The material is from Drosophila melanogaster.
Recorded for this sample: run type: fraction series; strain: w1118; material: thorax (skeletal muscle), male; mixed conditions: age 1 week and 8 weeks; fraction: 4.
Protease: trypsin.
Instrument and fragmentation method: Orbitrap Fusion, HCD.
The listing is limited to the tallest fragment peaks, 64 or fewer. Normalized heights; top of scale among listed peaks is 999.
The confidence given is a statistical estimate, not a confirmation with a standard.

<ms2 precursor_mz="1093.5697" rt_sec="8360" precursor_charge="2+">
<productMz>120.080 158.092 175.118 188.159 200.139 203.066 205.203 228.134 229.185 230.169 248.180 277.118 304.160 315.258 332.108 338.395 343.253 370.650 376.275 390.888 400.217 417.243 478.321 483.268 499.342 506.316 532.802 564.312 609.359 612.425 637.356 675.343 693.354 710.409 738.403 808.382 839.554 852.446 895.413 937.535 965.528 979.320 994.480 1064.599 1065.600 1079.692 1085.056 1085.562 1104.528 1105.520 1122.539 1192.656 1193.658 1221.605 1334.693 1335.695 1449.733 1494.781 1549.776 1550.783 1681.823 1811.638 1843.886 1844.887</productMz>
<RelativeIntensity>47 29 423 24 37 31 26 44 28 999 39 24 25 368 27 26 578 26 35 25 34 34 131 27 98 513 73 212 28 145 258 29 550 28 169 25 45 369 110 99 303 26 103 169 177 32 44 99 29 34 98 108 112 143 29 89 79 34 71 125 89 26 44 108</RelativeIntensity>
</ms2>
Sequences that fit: {"(tmt)-LYMTNLVQVSDEFLER": "99%"}
Mods: a TMT 6/10/11-plex tag on the N-terminus
Matched intensity: 86%
Bond coverage: 15 of 15
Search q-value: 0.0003
Protein: Probable cytochrome P450 12e1, mitochondrial (Cyp12e1, Q9VGZ0)
Residues: 162-177
Species: Drosophila melanogaster
Observed mass: 2185.125 Da
Fragment matches: tag ion = 230.169; b1 = 343.253; y5 = 693.354; b2 = 506.316; y1 = 175.118; b5 = 852.446; a1 = 315.258; b6 = 965.528; b3 = 637.356; y4 = 564.312; b7 iso1 = 1065.600; b4 = 738.403; b7 = 1064.599; y10 = 1221.605; a2 = 478.321; y13 iso1 = 1550.783; b8 iso1 = 1193.658; y7 = 895.413; b8 = 1192.656; y8 = 994.480; a6 = 937.535; prec-NH3++ iso1 = 1085.562; y9 = 1122.539; y13 = 1549.776; Imm-F = 120.080; int NL = 228.134; prec-NH3++ = 1085.056; y15 = 1843.886; int NL-CO = 200.139; y3-NH3 = 400.217; y3 = 417.243; y9-NH3 = 1105.520; int SD = 203.066; y5-H2O = 675.343; y11 = 1334.693; y1-NH3 = 158.092; y9-H2O = 1104.528; a4 = 710.409; a3 = 609.359; int SDE = 332.108; y6 = 808.382; y2 = 304.160; int EF = 277.118